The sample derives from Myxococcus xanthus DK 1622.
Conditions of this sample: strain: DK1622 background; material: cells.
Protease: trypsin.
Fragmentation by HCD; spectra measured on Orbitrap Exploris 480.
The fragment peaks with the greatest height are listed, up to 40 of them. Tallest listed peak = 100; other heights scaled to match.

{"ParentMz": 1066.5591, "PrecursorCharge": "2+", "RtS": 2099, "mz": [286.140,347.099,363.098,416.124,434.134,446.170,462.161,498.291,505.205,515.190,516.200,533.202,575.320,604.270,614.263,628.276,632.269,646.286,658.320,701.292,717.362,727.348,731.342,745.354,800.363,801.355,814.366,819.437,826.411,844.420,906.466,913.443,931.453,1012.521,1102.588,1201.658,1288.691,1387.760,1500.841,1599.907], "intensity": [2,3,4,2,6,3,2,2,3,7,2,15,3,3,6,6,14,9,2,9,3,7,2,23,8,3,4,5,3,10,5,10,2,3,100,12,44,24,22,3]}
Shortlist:
#1 VSC[+57.0215]DAVLVSVPVSPSFELAR, 0.90
PTMs: carbamidomethylation on C3
Chemical formula: C94H154N24O30S
Calculated monoisotopic mass: 2131.0983 Da
Error: +2.5 ppm
Share of listed intensity explained: 86%
Backbone bonds with an ion: 9 of 19
Organism: Myxococcus xanthus
Assignments:
286.140  internal DAV
347.099  internal C[+57.0215]DA
363.098  internal SC[+57.0215]D
434.134  internal SC[+57.0215]DA
446.170  internal C[+57.0215]DAV
462.161  b4
505.205  a5
515.190  b5-H2O
533.202  b5
614.263  b6-H2O
632.269  b6
717.362  a7
727.348  b7-H2O
745.354  b7
819.437  y7
826.411  b8-H2O
844.420  b8
906.466  y8
913.443  b9-H2O
931.453  b9
1012.521  b10-H2O
1102.588  y10
1201.658  y11
1288.691  y12
1387.760  y13
1500.841  y14
1599.907  y15